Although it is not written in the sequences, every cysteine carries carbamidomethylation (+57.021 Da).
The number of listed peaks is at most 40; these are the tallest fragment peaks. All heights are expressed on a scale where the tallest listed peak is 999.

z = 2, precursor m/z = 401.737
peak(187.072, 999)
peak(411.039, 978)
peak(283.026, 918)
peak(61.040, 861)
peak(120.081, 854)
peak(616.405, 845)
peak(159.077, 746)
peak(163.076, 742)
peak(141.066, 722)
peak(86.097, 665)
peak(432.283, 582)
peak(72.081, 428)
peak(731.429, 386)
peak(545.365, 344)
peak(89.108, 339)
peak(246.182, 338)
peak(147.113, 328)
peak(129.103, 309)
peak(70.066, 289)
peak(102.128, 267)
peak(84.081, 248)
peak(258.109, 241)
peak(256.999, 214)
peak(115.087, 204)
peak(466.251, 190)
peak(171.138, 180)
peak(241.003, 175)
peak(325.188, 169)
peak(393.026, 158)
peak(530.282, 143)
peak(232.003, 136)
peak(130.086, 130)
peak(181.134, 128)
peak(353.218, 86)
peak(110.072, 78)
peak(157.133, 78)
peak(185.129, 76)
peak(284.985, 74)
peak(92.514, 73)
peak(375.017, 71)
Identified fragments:
m/z 147.113: y1 +K
m/z 246.182: y2 +V
m/z 432.283: y4 +SV
m/z 545.365: y5 +L
m/z 616.405: y6 +A
m/z 731.429: y7 +D
m/z 187.072: b2 +AD
m/z 258.109: b3 +A
m/z 129.103: y1-H2O
m/z 130.086: y1-NH3
m/z 159.077: a2
m/z 157.133: AL-CO internal
m/z 185.129: AL internal
m/z 72.081: imm. V
m/z 84.081: imm. K-NH3
m/z 86.097: imm. L/I
Top candidate: ADALSVVK
Confidence in the match: 0.99
Modifications: none | Chemical formula: C35H63N9O12 | Calculated mass: 801.4596 Da | Share of listed intensity explained: 46% | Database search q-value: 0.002 | Organism: Ixodes scapularis | Precursor neutral mass: 801.459 Da | Peptide ends: one end was not made by the enzyme | Order not shown by the fragments: S5-V6

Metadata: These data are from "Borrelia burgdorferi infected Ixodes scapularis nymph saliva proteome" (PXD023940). Proteolysis: trypsin. Acquisition was done on Q Exactive.